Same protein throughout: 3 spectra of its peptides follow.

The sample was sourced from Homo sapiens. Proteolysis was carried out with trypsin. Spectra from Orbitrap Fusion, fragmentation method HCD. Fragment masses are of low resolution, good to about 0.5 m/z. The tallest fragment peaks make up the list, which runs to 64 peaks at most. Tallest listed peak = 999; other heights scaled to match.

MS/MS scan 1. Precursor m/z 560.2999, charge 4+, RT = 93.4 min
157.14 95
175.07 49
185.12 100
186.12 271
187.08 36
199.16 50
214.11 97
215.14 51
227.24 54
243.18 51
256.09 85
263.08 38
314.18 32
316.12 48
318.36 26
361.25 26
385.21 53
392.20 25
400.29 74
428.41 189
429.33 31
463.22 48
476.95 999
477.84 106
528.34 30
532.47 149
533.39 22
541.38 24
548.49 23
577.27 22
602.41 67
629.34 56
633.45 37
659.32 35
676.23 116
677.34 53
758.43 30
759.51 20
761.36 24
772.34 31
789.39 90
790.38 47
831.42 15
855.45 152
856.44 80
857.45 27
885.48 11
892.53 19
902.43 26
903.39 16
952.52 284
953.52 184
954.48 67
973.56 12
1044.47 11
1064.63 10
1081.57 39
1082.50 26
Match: NVFDEAILAALEPPETQPKR - 0.99
Assignments:
- y1-H2O, 157.14
- y1, 175.07
- a2, 186.12
- b2, 214.11
- b3, 361.25
- y3, 400.29
- y7++, 428.41
- y8++, 476.95
- y4, 528.34
- y9++, 541.38
- a5, 577.27
- y5, 629.34
- y11++, 633.45
- b6-NH3, 659.32
- b6, 676.23
- b6 13C, 677.34
- y6, 758.43
- a7, 761.36
- b7-NH3, 772.34
- b7, 789.39
- b7 13C, 790.38
- y7, 855.45
- y7 13C, 856.44
- b8, 902.43
- b8 13C, 903.39
- y8, 952.52
- y8 13C, 953.52
- b9, 973.56
- b10, 1044.47
- y9, 1081.57
- y9 13C, 1082.50

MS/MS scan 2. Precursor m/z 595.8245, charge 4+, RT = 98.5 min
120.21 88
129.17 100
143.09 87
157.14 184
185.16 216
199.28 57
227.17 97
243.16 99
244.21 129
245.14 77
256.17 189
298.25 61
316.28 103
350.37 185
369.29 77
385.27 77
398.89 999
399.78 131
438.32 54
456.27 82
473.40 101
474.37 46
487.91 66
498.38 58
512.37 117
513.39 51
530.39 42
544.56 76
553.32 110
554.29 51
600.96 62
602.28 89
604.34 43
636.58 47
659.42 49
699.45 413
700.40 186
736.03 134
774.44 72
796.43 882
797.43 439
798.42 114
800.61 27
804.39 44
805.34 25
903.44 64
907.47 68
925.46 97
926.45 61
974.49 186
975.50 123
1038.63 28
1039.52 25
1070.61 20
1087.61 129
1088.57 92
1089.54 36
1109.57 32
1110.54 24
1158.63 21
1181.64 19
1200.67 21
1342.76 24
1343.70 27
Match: GLKNVFDEAILAALEPPETQPK - 0.99
Assignments:
- immonium F, 120.21
- y1-H2O, 129.17
- a2, 143.09
- y2-NH3, 227.17
- y2, 244.21
- y6++, 350.37
- a4, 385.27
- y7++, 398.89
- y4-NH3, 456.27
- y4, 473.40
- b9++, 487.91
- b5, 512.37
- b5 13C, 513.39
- b10++, 544.56
- b11++, 600.96
- y5, 602.28
- b12++, 636.58
- b6, 659.42
- y6, 699.45
- y6 13C, 700.40
- b7, 774.44
- y7, 796.43
- y7 13C, 797.43
- b8, 903.44
- y8-H2O, 907.47
- y8, 925.46
- y8 13C, 926.45
- b9, 974.49
- b9 13C, 975.50
- y9, 1038.63
- b10-NH3, 1070.61
- b10, 1087.61
- b10 13C, 1088.57
- y10, 1109.57
- y10 13C, 1110.54
- b11, 1200.67
- b13, 1342.76

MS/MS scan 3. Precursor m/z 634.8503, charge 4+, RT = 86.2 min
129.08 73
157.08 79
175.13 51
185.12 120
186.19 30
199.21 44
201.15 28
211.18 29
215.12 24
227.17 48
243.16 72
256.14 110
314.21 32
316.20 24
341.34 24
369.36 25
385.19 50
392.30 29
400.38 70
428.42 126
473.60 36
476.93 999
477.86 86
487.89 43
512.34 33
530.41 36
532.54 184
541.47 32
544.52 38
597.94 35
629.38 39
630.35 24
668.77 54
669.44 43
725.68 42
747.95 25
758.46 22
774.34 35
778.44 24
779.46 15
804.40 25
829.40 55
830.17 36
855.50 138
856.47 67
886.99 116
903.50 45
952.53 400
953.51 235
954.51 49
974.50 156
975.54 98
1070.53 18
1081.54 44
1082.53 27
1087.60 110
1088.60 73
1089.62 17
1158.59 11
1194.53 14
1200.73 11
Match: GLKNVFDEAILAALEPPETQPKR - 0.99
Assignments:
- y1-H2O, 157.08
- y1, 175.13
- y3, 400.38
- y7++, 428.42
- y8++, 476.93
- b9++, 487.89
- b5, 512.34
- y9++, 541.47
- y10++, 597.94
- y5, 629.38
- y6, 758.46
- b7, 774.34
- y7, 855.50
- y7 13C, 856.47
- b8, 903.50
- y8, 952.53
- y8 13C, 953.51
- b9, 974.50
- b9 13C, 975.54
- y9, 1081.54
- y9 13C, 1082.53
- b10, 1087.60
- b10 13C, 1088.60
- b11, 1200.73

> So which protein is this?
Isoform 1 of Cell division control protein 42 homolog (CDC42, P60953-1).

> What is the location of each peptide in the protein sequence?
GLKNVFDEAILAALEPPETQPK (164-185), GLKNVFDEAILAALEPPETQPKR (164-186), NVFDEAILAALEPPETQPKR (167-186).

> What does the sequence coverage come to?
12% (23 of 191 residues).